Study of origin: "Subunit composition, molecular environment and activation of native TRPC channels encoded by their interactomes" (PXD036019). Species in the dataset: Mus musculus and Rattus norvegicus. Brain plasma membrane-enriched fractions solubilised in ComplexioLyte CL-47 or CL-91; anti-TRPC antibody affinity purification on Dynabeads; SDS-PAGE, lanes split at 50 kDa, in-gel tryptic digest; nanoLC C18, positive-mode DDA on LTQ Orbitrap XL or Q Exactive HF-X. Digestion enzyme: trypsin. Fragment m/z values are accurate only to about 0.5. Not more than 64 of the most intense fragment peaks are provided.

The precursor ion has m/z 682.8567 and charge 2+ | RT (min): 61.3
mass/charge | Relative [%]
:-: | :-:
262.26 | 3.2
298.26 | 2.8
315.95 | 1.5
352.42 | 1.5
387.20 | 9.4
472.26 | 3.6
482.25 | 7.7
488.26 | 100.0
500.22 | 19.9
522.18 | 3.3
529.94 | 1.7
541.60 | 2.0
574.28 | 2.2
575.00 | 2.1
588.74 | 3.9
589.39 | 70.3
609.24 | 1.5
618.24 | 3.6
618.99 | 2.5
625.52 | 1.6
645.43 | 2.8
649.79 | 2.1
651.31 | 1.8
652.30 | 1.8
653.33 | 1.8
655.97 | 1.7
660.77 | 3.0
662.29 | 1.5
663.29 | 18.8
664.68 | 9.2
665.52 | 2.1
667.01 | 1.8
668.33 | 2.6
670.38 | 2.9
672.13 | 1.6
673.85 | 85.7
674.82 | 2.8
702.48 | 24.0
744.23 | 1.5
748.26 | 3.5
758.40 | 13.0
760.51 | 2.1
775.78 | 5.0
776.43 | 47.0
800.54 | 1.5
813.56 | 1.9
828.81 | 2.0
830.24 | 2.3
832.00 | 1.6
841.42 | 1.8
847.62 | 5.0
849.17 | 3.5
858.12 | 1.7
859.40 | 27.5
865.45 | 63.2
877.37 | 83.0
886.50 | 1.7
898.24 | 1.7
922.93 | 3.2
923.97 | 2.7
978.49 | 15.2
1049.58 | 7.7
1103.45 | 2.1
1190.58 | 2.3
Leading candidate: DTVAIYLTPESR, near certain, 99%
From protein: Exocyst complex component 2 (Exoc2, O54921) | Protein positions: 863-874 | Precursor neutral mass: 1363.699 Da
Peak labels:
mz,ion
262.26,y(2)+
298.26,b(3)-H2O+
387.20,b(4)+
472.26,a(5)+
482.25,b(5)-H2O+
488.26,y(4)+
500.22,b(5)+
575.00,y(10)++
589.39,y(5)+
645.43,b(6)-H2O+
663.29,b(6)+
673.85,p-H2O++
702.48,y(6)+
758.40,b(7)-H2O+
776.43,b(7)+
859.40,b(8)-H2O+
865.45,y(7)+
877.37,b(8)+
978.49,y(8)+
1049.58,y(9)+
1103.45,b(10)+
1190.58,b(11)+